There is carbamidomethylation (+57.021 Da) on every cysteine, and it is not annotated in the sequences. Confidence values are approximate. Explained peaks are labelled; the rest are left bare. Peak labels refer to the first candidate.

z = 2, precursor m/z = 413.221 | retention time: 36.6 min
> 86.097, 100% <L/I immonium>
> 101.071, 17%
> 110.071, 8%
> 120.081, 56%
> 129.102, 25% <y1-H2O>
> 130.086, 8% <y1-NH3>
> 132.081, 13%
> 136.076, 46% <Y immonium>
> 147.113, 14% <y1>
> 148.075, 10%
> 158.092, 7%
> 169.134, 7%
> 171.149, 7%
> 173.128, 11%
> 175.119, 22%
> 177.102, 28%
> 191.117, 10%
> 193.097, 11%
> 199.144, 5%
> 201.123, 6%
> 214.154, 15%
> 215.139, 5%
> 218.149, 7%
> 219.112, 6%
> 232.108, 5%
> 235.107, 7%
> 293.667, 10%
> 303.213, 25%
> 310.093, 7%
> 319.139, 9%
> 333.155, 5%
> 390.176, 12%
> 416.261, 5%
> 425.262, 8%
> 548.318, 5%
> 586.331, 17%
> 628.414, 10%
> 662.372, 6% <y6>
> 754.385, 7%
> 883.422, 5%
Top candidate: YDISSLK
Probability correct: 0.60
Alternative assignments: YDLSSLK (0.25)
The sequence fits with Ile and with Leu.
Observed mass: 824.427 Da

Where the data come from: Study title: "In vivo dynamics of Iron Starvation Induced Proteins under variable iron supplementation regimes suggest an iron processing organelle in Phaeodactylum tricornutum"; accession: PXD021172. The sample derives from Phaeodactylum tricornutum. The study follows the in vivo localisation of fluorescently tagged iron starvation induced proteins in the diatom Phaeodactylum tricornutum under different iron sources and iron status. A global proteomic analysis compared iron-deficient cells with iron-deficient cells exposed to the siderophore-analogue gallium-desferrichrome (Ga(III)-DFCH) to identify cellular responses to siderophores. Cleaved with trypsin. The peptides were measured on Q Exactive Plus.